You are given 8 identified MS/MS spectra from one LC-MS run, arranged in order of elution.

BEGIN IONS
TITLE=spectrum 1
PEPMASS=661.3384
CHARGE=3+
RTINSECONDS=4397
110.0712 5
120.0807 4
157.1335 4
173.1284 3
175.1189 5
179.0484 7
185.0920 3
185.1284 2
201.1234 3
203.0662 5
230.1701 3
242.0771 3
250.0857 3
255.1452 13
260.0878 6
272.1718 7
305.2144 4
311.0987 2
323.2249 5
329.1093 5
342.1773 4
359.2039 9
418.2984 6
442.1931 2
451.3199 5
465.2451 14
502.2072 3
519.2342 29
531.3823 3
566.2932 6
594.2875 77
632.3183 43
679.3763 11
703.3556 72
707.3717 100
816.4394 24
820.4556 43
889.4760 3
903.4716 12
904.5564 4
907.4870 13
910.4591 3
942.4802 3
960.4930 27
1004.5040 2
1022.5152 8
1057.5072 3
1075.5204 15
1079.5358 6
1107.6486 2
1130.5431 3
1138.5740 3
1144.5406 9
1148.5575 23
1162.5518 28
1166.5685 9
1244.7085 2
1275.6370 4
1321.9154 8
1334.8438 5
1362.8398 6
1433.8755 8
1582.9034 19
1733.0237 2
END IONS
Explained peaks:
m/z 175.1189: y1 +R
m/z 272.1718: y2 +P
m/z 359.2039: y3 +S
m/z 519.2342: y4 +C(+57.02)
m/z 632.3183: y5 +I
m/z 703.3556: y6 +A
m/z 816.4394: y7 +L
m/z 903.4716: y8 +S
m/z 960.4930: y9 +G
m/z 1075.5204: y10 +D
m/z 1162.5518: y11 +S
m/z 1275.6370: y12 +L
m/z 465.2451: b1 +(+304.21)-C(+57.02)
m/z 594.2875: b2 +E
m/z 707.3717: b3 +L
m/z 820.4556: b4 +L
m/z 907.4870: b5 +S
m/z 1022.5152: b6 +D
m/z 1079.5358: b7 +G
m/z 1166.5685: b8 +S
m/z 255.1452: y2-NH3
m/z 342.1773: y3-NH3
m/z 502.2072: y4-NH3
m/z 942.4802: y9-H2O
m/z 1057.5072: y10-H2O
m/z 1144.5406: y11-H2O
m/z 889.4760: b5-H2O
m/z 1004.5040: b6-H2O
m/z 1148.5575: b8-H2O
m/z 566.2932: a2
m/z 679.3763: a3
m/z 1138.5740: a8
m/z 157.1335: int. LA-CO
m/z 173.1284: int. LS-CO
m/z 185.0920: int. SP
m/z 185.1284: int. LA
m/z 201.1234: int. LS
m/z 203.0662: int. SD
m/z 242.0771: int. SDG-H2O
m/z 260.0878: int. SDG
m/z 305.2144: cleaved tag
Matches:
1. (+304.21)-C(+57.02)ELLSDGSLAIC(+57.02)SPR [0.99]
Modifications: a TMTpro tag on the N-terminus, carbamidomethylation on C1 and carbamidomethylation on C12; Explained intensity: 86%

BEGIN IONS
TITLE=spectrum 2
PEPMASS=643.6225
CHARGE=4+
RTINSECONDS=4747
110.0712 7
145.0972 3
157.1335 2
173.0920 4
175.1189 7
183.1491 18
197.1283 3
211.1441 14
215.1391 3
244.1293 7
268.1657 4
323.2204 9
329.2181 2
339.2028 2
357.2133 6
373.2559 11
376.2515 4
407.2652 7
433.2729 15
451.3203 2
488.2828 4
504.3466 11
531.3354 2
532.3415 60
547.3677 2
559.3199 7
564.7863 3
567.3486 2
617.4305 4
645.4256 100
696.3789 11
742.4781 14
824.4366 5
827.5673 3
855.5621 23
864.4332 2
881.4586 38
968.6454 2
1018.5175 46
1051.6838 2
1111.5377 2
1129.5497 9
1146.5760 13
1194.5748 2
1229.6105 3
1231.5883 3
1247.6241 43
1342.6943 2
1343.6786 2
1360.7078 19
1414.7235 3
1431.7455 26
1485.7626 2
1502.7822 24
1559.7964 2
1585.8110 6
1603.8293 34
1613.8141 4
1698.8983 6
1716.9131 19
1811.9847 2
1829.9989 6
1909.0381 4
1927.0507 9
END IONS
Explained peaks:
m/z 175.1189: y1 +R
m/z 373.2559: y3 +VV
m/z 488.2828: y4 +D
m/z 559.3199: y5 +A
m/z 696.3789: y6 +H
m/z 824.4366: y7 +Q
m/z 881.4586: y8 +G
m/z 1018.5175: y9 +H
m/z 1146.5760: y10 +Q
m/z 1247.6241: y11 +T
m/z 1360.7078: y12 +I
m/z 1431.7455: y13 +A
m/z 1502.7822: y14 +A
m/z 1603.8293: y15 +T
m/z 1716.9131: y16 +L
m/z 1829.9989: y17 +L
m/z 1927.0507: y18 +P
m/z 376.2515: b1 +(+304.21)-A
m/z 433.2729: b2 +G
m/z 532.3415: b3 +V
m/z 645.4256: b4 +L
m/z 742.4781: b5 +P
m/z 855.5621: b6 +L
m/z 968.6454: b7 +L
m/z 864.4332: y8-NH3
m/z 1129.5497: y10-NH3
m/z 564.7863: y10-H2O^2
m/z 1229.6105: y11-H2O
m/z 1342.6943: y12-H2O
m/z 1343.6786: y12-NH3
m/z 1414.7235: y13-NH3
m/z 1485.7626: y14-NH3
m/z 1585.8110: y15-H2O
m/z 1698.8983: y16-H2O
m/z 1811.9847: y17-H2O
m/z 1909.0381: y18-H2O
m/z 1051.6838: b8-H2O
m/z 504.3466: a3
m/z 617.4305: a4
m/z 827.5673: a6
m/z 145.0972: int. TA-CO
m/z 173.0920: int. TA
m/z 183.1491: int. LP-CO
m/z 197.1283: int. LT-H2O
m/z 211.1441: int. LP
m/z 215.1391: int. LT
m/z 244.1293: int. TAA
m/z 357.2133: int. LTAA
m/z 567.3486: int. PLLTAA
m/z 110.0712: Imm-H
Matches:
1. (+304.21)-AGVLPLLTAAITQHGQHADVVR [0.99]
Modifications: a TMTpro tag on the N-terminus; Explained intensity: 94%

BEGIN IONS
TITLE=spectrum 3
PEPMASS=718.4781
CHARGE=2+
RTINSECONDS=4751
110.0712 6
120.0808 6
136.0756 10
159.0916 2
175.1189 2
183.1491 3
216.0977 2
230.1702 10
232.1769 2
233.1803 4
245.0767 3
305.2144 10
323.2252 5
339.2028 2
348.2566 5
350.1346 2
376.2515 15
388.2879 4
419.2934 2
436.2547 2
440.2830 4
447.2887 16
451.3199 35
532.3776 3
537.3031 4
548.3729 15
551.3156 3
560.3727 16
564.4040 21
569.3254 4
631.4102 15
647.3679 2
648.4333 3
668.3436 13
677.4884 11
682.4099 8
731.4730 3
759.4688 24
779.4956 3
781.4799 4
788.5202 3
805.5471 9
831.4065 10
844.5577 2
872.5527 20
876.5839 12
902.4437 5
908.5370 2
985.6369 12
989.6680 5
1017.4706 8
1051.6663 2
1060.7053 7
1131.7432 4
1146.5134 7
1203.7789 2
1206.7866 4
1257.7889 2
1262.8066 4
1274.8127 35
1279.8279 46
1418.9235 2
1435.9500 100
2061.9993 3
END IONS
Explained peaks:
m/z 451.3199: y1 +K(+304.21)
m/z 564.4040: y2 +L
m/z 677.4884: y3 +L
m/z 805.5471: y4 +Q
m/z 876.5839: y5 +A
m/z 989.6680: y6 +L
m/z 1060.7053: y7 +A
m/z 376.2515: b1 +(+304.21)-A
m/z 447.2887: b2 +A
m/z 560.3727: b3 +L
m/z 631.4102: b4 +A
m/z 759.4688: b5 +Q
m/z 872.5527: b6 +L
m/z 985.6369: b7 +L
m/z 788.5202: y4-NH3
m/z 348.2566: a1
m/z 419.2934: a2
m/z 532.3776: a3
m/z 731.4730: a5
m/z 844.5577: a6
m/z 1435.9500: p
m/z 305.2144: cleaved tag
Matches:
1. (+304.21)-AALAQLLK(+304.21) [0.99]
Modifications: a TMTpro tag on the N-terminus and a TMTpro tag on K8; Explained intensity: 57%

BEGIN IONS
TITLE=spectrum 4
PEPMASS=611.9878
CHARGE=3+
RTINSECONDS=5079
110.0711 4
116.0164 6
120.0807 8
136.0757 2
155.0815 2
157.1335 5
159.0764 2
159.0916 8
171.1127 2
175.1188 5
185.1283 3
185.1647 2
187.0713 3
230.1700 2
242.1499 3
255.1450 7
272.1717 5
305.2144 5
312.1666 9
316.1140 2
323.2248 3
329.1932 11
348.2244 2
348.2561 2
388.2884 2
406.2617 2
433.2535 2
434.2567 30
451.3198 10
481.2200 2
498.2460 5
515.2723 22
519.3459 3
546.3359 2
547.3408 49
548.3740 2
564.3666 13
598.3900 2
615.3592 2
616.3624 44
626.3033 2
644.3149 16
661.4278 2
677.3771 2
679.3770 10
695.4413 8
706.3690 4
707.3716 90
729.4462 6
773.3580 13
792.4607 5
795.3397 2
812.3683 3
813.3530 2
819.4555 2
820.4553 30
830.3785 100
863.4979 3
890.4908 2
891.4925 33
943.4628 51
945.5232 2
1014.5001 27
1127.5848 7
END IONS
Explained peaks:
m/z 175.1188: y1 +R
m/z 272.1717: y2 +P
m/z 329.1932: y3 +G
m/z 515.2723: y4 +W
m/z 644.3149: y5 +E
m/z 773.3580: y6 +E
m/z 830.3785: y7 +G
m/z 943.4628: y8 +L
m/z 1014.5001: y9 +A
m/z 1127.5848: y10 +L
m/z 434.2567: b1 +(+304.21)-E
m/z 547.3408: b2 +L
m/z 707.3716: b3 +C(+57.02)
m/z 820.4553: b4 +L
m/z 891.4925: b5 +A
m/z 255.1450: y2-NH3
m/z 312.1666: y3-NH3
m/z 498.2460: y4-NH3
m/z 626.3033: y5-H2O
m/z 812.3683: y7-H2O
m/z 813.3530: y7-NH3
m/z 406.2617: a1
m/z 519.3459: a2
m/z 679.3770: a3
m/z 792.4607: a4
m/z 863.4979: a5
m/z 155.0815: int. GP
m/z 157.1335: int. LA-CO
m/z 159.0764: int. GE-CO
m/z 171.1127: int. LG
m/z 185.1283: int. LA
m/z 187.0713: int. GE
m/z 242.1499: int. ALG
m/z 316.1140: int. GEE
m/z 159.0916: Imm-W
m/z 305.2144: cleaved tag
Matches:
1. (+304.21)-ELC(+57.02)LALGEEWGPR [0.99]
Modifications: a TMTpro tag on the N-terminus and carbamidomethylation on C3; Explained intensity: 80%

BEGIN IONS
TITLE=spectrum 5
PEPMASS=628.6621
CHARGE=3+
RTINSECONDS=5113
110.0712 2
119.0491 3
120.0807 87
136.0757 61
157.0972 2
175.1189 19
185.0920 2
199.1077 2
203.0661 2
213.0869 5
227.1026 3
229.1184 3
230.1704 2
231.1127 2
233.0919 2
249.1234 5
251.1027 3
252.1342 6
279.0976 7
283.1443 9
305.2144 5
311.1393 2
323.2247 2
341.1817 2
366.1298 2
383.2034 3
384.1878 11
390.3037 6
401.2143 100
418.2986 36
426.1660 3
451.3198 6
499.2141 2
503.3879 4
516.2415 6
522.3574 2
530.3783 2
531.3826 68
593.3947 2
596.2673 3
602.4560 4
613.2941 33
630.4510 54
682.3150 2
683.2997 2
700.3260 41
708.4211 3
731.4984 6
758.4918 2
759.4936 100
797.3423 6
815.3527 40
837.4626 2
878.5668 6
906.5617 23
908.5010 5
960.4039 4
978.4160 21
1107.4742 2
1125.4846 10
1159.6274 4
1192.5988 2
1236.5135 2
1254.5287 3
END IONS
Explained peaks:
m/z 175.1189: y1 +R
m/z 401.2143: y3 +PE
m/z 516.2415: y4 +D
m/z 613.2941: y5 +P
m/z 700.3260: y6 +S
m/z 815.3527: y7 +D
m/z 978.4160: y8 +Y
m/z 1125.4846: y9 +F
m/z 1254.5287: y10 +E
m/z 418.2986: b1 +(+304.21)-L
m/z 531.3826: b2 +L
m/z 630.4510: b3 +V
m/z 759.4936: b4 +E
m/z 906.5617: b5 +F
m/z 383.2034: y3-H2O
m/z 384.1878: y3-NH3
m/z 499.2141: y4-NH3
m/z 596.2673: y5-NH3
m/z 682.3150: y6-H2O
m/z 683.2997: y6-NH3
m/z 797.3423: y7-H2O
m/z 960.4039: y8-H2O
m/z 1107.4742: y9-H2O
m/z 1236.5135: y10-H2O
m/z 390.3037: a1
m/z 503.3879: a2
m/z 602.4560: a3
m/z 731.4984: a4
m/z 878.5668: a5
m/z 157.0972: int. SP-CO
m/z 185.0920: int. SP
m/z 199.1077: int. PE-CO
m/z 203.0661: int. DS
m/z 213.0869: int. PD
m/z 227.1026: int. PE
m/z 229.1184: int. VE
m/z 251.1027: int. YD-CO
m/z 279.0976: int. YD
m/z 283.1443: int. FY-CO
m/z 311.1393: int. FY
m/z 366.1298: int. YDS
m/z 426.1660: int. FYD
m/z 120.0807: Imm-F
m/z 136.0757: Imm-Y
m/z 305.2144: cleaved tag
Matches:
1. (+304.21)-LLVEFYDSPDPER [0.99]
Modifications: a TMTpro tag on the N-terminus; Explained intensity: 94%

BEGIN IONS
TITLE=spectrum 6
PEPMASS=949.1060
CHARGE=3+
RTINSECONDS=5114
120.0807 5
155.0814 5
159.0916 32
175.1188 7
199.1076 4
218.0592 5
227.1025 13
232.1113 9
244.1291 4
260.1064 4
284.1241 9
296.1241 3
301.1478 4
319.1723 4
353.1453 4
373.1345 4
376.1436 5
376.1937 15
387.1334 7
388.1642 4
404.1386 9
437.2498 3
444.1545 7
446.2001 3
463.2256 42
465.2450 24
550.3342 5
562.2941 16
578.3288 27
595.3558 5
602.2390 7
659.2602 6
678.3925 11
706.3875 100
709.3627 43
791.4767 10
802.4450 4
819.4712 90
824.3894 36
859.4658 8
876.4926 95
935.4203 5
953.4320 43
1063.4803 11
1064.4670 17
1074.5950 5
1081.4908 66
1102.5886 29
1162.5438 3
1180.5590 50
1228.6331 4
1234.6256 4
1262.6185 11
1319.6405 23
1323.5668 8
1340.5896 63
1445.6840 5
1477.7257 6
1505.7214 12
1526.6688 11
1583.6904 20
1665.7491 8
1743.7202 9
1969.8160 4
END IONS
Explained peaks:
m/z 175.1188: y1 +R
m/z 319.1723: y3 +GS
m/z 376.1937: y4 +G
m/z 463.2256: y5 +S
m/z 562.2941: y6 +V
m/z 709.3627: y7 +F
m/z 824.3894: y8 +D
m/z 953.4320: y9 +E
m/z 1081.4908: y10 +Q
m/z 1180.5590: y11 +V
m/z 1340.5896: y12 +C(+57.02)
m/z 1526.6688: y13 +W
m/z 1583.6904: y14 +G
m/z 1743.7202: y15 +C(+57.02)
m/z 1969.8160: y17 +PE
m/z 465.2450: b1 +(+304.21)-C(+57.02)
m/z 578.3288: b2 +L
m/z 706.3875: b3 +Q
m/z 819.4712: b4 +L
m/z 876.4926: b5 +G
m/z 1102.5886: b7 +PE
m/z 1262.6185: b8 +C(+57.02)
m/z 1319.6405: b9 +G
m/z 1505.7214: b10 +W
m/z 1665.7491: b11 +C(+57.02)
m/z 446.2001: y5-NH3
m/z 935.4203: y9-H2O
m/z 1063.4803: y10-H2O
m/z 1064.4670: y10-NH3
m/z 1162.5438: y11-H2O
m/z 1323.5668: y12-NH3
m/z 802.4450: b4-NH3
m/z 859.4658: b5-NH3
m/z 437.2498: a1
m/z 550.3342: a2
m/z 678.3925: a3
m/z 791.4767: a4
m/z 1074.5950: a7
m/z 1234.6256: a8
m/z 1477.7257: a10
m/z 155.0814: int. GP
m/z 199.1076: int. PE-CO
m/z 218.0592: int. C(+57.02)G
m/z 227.1025: int. PE
m/z 232.1113: int. C(+57.02)V-CO
m/z 244.1291: int. VSG
m/z 260.1064: int. C(+57.02)V
m/z 284.1241: int. GPE
m/z 301.1478: int. VSGG
m/z 373.1345: int. QED
m/z 387.1334: int. PEC(+57.02)
m/z 388.1642: int. C(+57.02)VQ
m/z 404.1386: int. C(+57.02)GW
m/z 444.1545: int. GPEC(+57.02)
m/z 120.0807: Imm-F
m/z 159.0916: Imm-W
Matches:
1. (+304.21)-C(+57.02)LQLGPEC(+57.02)GWC(+57.02)VQEDFVSGGSR [0.99]
Modifications: a TMTpro tag on the N-terminus, carbamidomethylation on C1, carbamidomethylation on C8 and carbamidomethylation on C11; Explained intensity: 96%

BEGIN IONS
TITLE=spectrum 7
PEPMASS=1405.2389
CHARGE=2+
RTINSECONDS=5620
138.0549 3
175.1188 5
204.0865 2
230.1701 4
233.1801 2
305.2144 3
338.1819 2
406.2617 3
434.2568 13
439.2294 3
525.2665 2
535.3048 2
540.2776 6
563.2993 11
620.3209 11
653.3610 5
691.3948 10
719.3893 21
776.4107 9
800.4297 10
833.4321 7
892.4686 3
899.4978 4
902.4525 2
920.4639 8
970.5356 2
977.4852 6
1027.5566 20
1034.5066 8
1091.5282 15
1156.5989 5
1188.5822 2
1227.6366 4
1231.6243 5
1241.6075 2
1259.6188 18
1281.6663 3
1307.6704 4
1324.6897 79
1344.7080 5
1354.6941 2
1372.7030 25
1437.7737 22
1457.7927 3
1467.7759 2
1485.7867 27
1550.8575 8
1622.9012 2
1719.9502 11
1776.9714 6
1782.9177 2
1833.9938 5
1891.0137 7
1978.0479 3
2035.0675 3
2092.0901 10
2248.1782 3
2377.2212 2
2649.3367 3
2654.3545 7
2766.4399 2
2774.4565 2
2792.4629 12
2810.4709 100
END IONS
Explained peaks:
m/z 175.1188: y1 +R
m/z 338.1819: y2 +Y
m/z 439.2294: y3 +T
m/z 540.2776: y4 +T
m/z 653.3610: y5 +L
m/z 800.4297: y6 +F
m/z 899.4978: y7 +V
m/z 970.5356: y8 +A
m/z 1027.5566: y9 +G
m/z 1156.5989: y10 +E
m/z 1227.6366: y11 +A
m/z 1324.6897: y12 +P
m/z 1437.7737: y13 +L
m/z 1550.8575: y14 +L
m/z 434.2568: b1 +(+304.21)-E
m/z 563.2993: b2 +E
m/z 620.3209: b3 +G
m/z 719.3893: b4 +V
m/z 776.4107: b5 +G
m/z 833.4321: b6 +G
m/z 920.4639: b7 +S
m/z 977.4852: b8 +G
m/z 1034.5066: b9 +G
m/z 1091.5282: b10 +G
m/z 1188.5822: b11 +P
m/z 1259.6188: b12 +A
m/z 1372.7030: b13 +L
m/z 1485.7867: b14 +L
m/z 1782.9177: b17 +PAE
m/z 1307.6704: y12-NH3
m/z 902.4525: b7-H2O
m/z 1241.6075: b12-H2O
m/z 1354.6941: b13-H2O
m/z 1467.7759: b14-H2O
m/z 406.2617: a1
m/z 535.3048: a2
m/z 691.3948: a4
m/z 892.4686: a7
m/z 1231.6243: a12
m/z 1344.7080: a13
m/z 1457.7927: a14
m/z 525.2665: int. PAEGAV
m/z 305.2144: cleaved tag
Matches:
1. (+304.21)-EEGVGGSGGGPALLPAEGAVFLTTYR [0.99]
Modifications: a TMTpro tag on the N-terminus; Explained intensity: 68%

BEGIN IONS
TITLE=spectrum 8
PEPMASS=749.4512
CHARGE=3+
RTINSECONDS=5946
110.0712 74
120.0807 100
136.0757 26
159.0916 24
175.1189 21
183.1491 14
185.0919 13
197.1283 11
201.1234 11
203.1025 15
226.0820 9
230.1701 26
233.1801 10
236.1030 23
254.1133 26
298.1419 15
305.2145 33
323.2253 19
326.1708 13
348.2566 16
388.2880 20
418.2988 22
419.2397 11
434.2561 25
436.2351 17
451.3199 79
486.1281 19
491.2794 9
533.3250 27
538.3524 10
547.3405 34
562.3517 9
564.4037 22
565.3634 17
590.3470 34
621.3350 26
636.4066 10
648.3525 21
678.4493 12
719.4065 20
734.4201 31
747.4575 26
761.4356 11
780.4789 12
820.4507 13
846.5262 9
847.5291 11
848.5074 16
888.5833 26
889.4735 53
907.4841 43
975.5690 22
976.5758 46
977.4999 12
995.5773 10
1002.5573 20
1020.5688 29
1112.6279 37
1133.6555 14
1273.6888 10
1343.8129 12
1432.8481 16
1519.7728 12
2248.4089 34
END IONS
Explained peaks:
m/z 451.3199: y1 +K(+304.21)
m/z 565.3634: y2 +N
m/z 678.4493: y3 +L
m/z 888.5833: y5 +PL
m/z 418.2988: b1 +(+304.21)-L
m/z 747.4575: b4 +SEL
m/z 846.5262: b5 +V
m/z 975.5690: b6 +E
m/z 1112.6279: b7 +H
m/z 719.4065: b10-H2O^2
m/z 110.0712: Imm-H
m/z 120.0807: Imm-F
m/z 305.2145: cleaved tag
Matches:
1. (+304.21)-LSELVEHVFPLLNK(+304.21) [0.98]
Modifications: a TMTpro tag on the N-terminus and a TMTpro tag on K14; Explained intensity: 33%

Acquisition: Sample: Rattus norvegicus. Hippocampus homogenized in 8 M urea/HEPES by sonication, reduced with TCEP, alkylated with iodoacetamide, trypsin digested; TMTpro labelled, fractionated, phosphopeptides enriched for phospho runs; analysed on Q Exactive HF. The sample: material: hippocampus; time: young adult (8 weeks old at start); tmt mix: ethanol gavage and water gavage rats; fraction: 23. enzyme=trypsin. The instrument in this experiment was Q Exactive HF.